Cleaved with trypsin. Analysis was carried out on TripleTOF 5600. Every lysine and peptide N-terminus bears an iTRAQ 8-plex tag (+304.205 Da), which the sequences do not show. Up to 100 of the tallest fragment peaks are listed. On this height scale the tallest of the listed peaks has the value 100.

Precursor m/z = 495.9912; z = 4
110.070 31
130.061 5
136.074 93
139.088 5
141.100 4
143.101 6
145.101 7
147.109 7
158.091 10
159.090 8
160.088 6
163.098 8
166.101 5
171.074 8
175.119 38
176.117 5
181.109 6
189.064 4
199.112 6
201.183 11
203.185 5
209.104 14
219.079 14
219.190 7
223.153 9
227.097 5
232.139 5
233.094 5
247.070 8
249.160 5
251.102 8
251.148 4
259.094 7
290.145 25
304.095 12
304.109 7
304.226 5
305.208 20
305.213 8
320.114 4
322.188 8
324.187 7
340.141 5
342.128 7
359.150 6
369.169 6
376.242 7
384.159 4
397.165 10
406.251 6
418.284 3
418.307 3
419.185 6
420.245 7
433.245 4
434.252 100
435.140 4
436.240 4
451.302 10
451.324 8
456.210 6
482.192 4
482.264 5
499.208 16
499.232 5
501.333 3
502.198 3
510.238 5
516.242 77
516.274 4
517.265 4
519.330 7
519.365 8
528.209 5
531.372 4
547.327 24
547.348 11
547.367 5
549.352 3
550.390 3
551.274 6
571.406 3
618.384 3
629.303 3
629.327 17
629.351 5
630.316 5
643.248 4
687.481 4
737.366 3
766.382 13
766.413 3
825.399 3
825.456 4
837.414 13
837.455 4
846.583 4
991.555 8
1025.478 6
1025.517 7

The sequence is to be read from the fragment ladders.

Neutral mass 1979.936 Da (precursor m/z 495.9912, 4+).

y series, C-terminal end first, starting from the mass of water plus a proton (19.018):
y1 175.119: +156.101 = R
y2 290.145: +115.026 = D
y3 419.185: +129.040 = E
y4 516.242: +97.057 = P
y5 629.327: +113.085 = L/I
y6 766.382: +137.055 = H
y7 837.414: +71.032 = A
y9 1025.478: +188.064 = a gap that may be G + M, or S + T (this step gives no order)
Final y -> MH+: 955.46 = unidentified residues

Stepping through the b ions from the N-terminus, beginning from a proton (1.007):
b1 434.252: +433.245 = E with the terminal +304.21
b2 547.348: +113.096 = L/I

The complement of y 1025.478 lies 409.12 from b 547.348: unidentified residues

These singly charged ions give only part of the sequence: EL<gap 409.12><gap 188.064>AHLPEDR. Mass does not tell L from I, so L stands for either.

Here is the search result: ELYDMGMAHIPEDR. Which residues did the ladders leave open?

The gap of 409.12 is YDM, calculated 409.131.
The gap of 188.064 is GM, calculated 188.062.
Whole peptide: calculated 1979.939 Da, measured 1979.936.

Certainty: 99%
Peak assignments:
m/z 110.070: imm. H
m/z 136.074: imm. Y
m/z 158.091: y(1)-NH3
m/z 175.119: y(1)
m/z 181.109: int AH-CO
m/z 209.104: int AH
m/z 223.153: int HI-CO
m/z 251.148: int HI
m/z 290.145: y(2)
m/z 304.095: int DMG
m/z 305.213: tag ion
m/z 322.188: int AHI
m/z 340.141: int MAH
m/z 342.128: int PED
m/z 397.165: int GMAH
m/z 419.185: y(3)
m/z 434.252: b(1)
m/z 499.208: y(4)-NH3
m/z 516.242: y(4)
m/z 547.348: b(2)
m/z 629.327: y(5)
m/z 766.382: y(6)
m/z 837.414: y(7)
m/z 1025.478: y(9)